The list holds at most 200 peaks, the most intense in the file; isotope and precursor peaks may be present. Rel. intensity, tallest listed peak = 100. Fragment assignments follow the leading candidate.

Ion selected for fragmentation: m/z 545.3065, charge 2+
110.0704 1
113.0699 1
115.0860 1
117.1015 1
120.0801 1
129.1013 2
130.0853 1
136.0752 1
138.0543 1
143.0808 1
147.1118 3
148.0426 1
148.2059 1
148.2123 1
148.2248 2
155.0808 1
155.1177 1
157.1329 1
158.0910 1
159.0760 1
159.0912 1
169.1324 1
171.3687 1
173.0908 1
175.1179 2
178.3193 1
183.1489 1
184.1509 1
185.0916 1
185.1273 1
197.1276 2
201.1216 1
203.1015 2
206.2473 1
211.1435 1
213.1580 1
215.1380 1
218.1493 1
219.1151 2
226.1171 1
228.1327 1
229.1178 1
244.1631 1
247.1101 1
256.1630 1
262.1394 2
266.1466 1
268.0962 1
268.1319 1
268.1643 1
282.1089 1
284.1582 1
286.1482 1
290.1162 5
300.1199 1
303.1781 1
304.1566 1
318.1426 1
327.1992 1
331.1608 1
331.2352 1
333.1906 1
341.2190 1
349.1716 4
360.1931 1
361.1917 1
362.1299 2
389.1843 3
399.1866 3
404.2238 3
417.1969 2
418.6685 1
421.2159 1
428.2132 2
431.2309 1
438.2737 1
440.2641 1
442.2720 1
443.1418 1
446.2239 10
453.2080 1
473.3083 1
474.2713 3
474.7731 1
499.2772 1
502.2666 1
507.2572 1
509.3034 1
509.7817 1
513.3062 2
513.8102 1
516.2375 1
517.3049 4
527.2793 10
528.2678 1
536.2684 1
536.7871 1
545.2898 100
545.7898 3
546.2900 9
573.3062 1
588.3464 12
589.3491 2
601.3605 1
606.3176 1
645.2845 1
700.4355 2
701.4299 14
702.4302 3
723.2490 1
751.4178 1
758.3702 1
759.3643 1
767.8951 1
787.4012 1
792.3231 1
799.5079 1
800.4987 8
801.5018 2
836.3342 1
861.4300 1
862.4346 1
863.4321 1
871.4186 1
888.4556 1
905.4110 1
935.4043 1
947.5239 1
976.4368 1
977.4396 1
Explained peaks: 175.1179 y1 +R, 303.1781 y2 +Q, 404.2238 y3 +T, 517.3049 y4 +L, 588.3464 y5 +A, 701.4299 y6 +L, 800.4987 y7 +V, 947.5239 y8 +M[Oxidation], 474.2713 y8^2+, 509.7817 y9^2+ +A, 143.0808 b2 +AA, 290.1162 b3 +M[Oxidation], 389.1843 b4 +V, 502.2666 b5 +L, 573.3062 b6 +A, 158.0910 y1-NH3, 286.1482 y2-NH3, 442.2720 y8-CH4SO^2+, 226.1171 b3-CH4SO, 509.3034 b6-CH4SO, 115.0860 a2, 361.1917 a4, 513.3062 precursor-CH4SO^2+, 536.7871 precursor-NH3^2+, 360.1931 int. M[Oxidation]VL, 431.2309 int. AM[Oxidation]VL, 474.7731 y8^2+ isotope, 513.8102 precursor-CH4SO^2+ isotope, 589.3491 y5 isotope, 702.4302 y6 isotope, 801.5018 y7 isotope
Call: AAM[Oxidation]VLALTQR (prob. 0.99)
PTMs: oxidation on M3; Molecular formula: C46H84N14O14S; Matched intensity: 26%; Observed mass: 1088.598 Da; Residues the ladder does not order: none

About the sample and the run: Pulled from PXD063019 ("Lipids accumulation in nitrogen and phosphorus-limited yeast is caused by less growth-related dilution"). The study covers Yarrowia lipolytica and Rhodotorula toruloides. Recorded for this sample: strain: IFO0880; material: cells; method: label-free data-dependent acquisition, Orbitrap Fusion Lumos. Proteolysis: trypsin. Ion dissociation was performed by HCD.